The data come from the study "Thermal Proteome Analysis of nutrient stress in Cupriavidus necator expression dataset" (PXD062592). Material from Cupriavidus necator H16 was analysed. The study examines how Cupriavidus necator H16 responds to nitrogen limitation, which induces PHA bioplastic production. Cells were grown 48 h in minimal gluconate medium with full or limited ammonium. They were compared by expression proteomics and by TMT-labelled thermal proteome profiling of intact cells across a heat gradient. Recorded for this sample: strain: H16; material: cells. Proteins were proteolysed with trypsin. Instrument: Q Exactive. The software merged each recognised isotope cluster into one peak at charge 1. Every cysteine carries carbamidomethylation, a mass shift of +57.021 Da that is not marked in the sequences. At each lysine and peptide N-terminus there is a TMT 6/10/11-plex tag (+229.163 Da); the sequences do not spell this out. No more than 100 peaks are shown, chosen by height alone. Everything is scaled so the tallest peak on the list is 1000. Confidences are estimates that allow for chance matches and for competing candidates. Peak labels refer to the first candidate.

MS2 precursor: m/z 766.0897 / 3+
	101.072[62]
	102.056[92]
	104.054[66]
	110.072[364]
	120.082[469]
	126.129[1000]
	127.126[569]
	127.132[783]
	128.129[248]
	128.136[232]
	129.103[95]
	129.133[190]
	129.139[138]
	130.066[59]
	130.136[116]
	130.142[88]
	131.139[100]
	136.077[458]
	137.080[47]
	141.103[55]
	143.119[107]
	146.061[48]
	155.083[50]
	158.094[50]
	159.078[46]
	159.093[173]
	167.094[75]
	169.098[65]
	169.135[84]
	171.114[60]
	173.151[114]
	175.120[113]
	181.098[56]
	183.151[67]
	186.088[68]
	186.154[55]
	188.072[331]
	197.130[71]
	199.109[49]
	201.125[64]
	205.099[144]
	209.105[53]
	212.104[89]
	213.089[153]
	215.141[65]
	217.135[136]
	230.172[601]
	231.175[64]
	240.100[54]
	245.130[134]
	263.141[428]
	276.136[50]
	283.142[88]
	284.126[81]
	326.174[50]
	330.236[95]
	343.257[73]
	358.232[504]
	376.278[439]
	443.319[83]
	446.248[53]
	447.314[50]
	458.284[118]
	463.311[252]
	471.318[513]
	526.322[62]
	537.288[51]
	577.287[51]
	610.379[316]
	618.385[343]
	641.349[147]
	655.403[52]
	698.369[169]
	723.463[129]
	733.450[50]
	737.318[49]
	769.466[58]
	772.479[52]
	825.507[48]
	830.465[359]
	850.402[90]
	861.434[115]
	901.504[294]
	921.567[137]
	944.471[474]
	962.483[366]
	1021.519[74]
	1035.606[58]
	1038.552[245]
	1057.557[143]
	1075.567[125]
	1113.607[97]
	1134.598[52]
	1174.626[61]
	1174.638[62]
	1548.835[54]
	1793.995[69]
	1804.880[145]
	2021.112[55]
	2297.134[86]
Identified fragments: [(205.099, "y1 +W"), (276.136, "y2 +A"), (1038.552, "y9"), (358.232, "b1 +Q"), (471.318, "b2 +I"), (618.385, "b3 +F"), (830.465, "b5 +PD"), (901.504, "b6 +A"), (1793.995, "b14"), (2021.112, "b16 +IN"), (1021.519, "y9-NH3"), (641.349, "y11-NH3++"), (330.236, "a1"), (443.319, "a2"), (283.142, "internal PGQ"), (284.126, "internal PDA"), (101.072, "immonium Q"), (120.082, "immonium F"), (159.093, "immonium W"), (230.172, "cleaved tag"), (126.129, "reporter ion"), (127.126, "reporter ion"), (127.132, "reporter ion"), (128.129, "reporter ion"), (128.136, "reporter ion"), (129.133, "reporter ion"), (129.139, "reporter ion"), (130.136, "reporter ion"), (130.142, "reporter ion"), (131.139, "reporter ion"), (231.175, "cleaved tag isotope")]
Suggested sequence: QIFPDAPFIPRPGQINAW
Reliability: very strong, 99%
Molecular formula: C107[13C]4H163N26[15N]O26 | Calculated mass: 2295.2367 Da | Mass error: +4.6 ppm | Bonds covered: 9 of 17 | Source protein: Hydrolase (H16_A0619, Q0KE04) | Position in protein: 74-91 | Neutral mass: 2295.247 Da | Termini: one end was not made by the enzyme | Order not fixed by the main ion series: P4-D5, P7-I9, P10-Q14, I15-N16